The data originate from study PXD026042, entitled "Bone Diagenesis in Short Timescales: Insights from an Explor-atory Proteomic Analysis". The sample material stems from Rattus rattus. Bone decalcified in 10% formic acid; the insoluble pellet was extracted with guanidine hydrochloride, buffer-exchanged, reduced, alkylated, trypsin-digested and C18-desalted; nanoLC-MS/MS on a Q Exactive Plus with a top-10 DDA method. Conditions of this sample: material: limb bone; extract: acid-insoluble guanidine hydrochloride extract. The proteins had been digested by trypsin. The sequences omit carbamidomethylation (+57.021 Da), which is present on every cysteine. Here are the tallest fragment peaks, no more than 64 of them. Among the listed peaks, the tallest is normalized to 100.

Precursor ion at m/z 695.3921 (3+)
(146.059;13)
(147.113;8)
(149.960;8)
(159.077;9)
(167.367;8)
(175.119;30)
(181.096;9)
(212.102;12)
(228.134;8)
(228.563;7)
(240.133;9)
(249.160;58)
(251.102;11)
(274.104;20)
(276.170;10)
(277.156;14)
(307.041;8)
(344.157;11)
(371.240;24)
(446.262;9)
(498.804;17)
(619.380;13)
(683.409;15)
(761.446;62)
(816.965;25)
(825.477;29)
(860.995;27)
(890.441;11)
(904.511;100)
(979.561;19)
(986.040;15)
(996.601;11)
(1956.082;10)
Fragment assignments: 159.077 is int SA; 175.119 is y1; 228.134 is int VQ; 249.160 is a2; 251.102 is int YS; 277.156 is b2; 344.157 is int SAQG; 371.240 is y3; 498.804 is y9^2; 619.380 is y11^2; 683.409 is y12^2; 761.446 is y14^2; 816.965 is y15-NH3^2; 825.477 is y15^2; 860.995 is y16^2; 904.511 is y17^2; 979.561 is y9-NH3; 986.040 is y18^2; 996.601 is y9
First choice: LYSAQGVQQLGLELGRPVR, probability 0.99
PTMs: none; Mass error: +0.3 ppm; Explained intensity: 78%; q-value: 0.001; Protein match: Collagen type XI alpha 2 chain (Col11a2, A0ABK0M6S3); Observed mass: 2083.154 Da; Termini: one end was not made by the enzyme; Order not shown by the fragments: G6-V7, Q9-L10, G11-R16, P17-V18